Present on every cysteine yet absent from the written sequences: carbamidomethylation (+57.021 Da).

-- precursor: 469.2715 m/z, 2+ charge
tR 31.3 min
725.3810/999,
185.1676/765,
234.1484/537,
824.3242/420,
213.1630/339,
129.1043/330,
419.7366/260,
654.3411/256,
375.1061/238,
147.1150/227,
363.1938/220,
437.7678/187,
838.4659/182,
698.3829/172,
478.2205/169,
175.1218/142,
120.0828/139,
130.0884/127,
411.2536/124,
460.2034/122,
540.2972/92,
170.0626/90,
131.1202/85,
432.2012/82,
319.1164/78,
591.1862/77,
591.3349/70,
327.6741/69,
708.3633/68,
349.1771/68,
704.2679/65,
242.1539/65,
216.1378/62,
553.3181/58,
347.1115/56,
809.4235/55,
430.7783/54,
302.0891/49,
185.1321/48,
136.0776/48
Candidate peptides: {"VLANEHVR": "firm, 99%"}
Formula: C40H68N14O12; Monoisotopic mass: 936.5141 Da; Taxon: Brochothrix thermosphacta; Precursor neutral mass: 936.528 Da; Residues whose order the peaks leave open: H6-V7
Peak assignments:
175.1218: y(1)+
185.1321: int(LA)
185.1676: a(2)+
213.1630: b(2)+
327.6741: y(5)++
363.1938: y(6)++
411.2536: y(3)+
419.7366: y(7)++
540.2972: y(4)+
654.3411: y(5)+
725.3810: y(6)+
838.4659: y(7)+

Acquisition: Sample conditions: material: bacterial cells; medium: meat simulation medium; time: exponential growth phase. Proteolysis was carried out with trypsin. Tandem mass spectra were obtained on Q Exactive HF-X by means of HCD fragmentation.